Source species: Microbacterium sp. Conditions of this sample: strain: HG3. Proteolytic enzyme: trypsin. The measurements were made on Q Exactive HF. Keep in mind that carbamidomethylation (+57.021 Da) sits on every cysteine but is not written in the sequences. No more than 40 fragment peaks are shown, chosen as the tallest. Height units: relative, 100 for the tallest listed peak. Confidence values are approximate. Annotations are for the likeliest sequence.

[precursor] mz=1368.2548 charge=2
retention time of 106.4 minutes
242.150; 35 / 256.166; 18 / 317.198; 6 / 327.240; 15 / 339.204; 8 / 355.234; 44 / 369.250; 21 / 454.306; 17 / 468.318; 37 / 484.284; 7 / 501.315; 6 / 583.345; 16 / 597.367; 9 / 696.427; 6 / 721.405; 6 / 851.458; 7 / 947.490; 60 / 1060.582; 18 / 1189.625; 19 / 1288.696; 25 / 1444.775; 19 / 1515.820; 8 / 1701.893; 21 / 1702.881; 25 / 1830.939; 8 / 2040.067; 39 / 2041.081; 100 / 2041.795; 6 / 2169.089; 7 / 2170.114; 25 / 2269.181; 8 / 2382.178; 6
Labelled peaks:
- 317.198: y3 +AAR
- 501.315: y5 +LA
- 721.405: y7 +GY
- 947.490: y9 +PE
- 1060.582: y10 +L
- 1189.625: y11 +E
- 1288.696: y12 +V
- 1444.775: y14 +GV
- 1515.820: y15 +A
- 1701.893: y17 +GE
- 851.458: y17++
- 2040.067: y20 +PIQ
- 2169.089: y21 +E
- 242.150: b3 +VAA
- 355.234: b4 +I
- 468.318: b5 +I
- 696.427: b7 +VE
- 484.284: y5-NH3
- 327.240: a4
- 256.166: internal AAI
- 339.204: internal PIQ
- 369.250: internal AAII
Candidate: VAAIIVEPIQGEAGVVELPEGYLAAAR (likely, 75%); else VAALIVEPIQGEAGVVELPEGYLAAAR (long shot, 25%)
Mass alone cannot separate the I and L versions.
Neutral mass: 2734.495 Da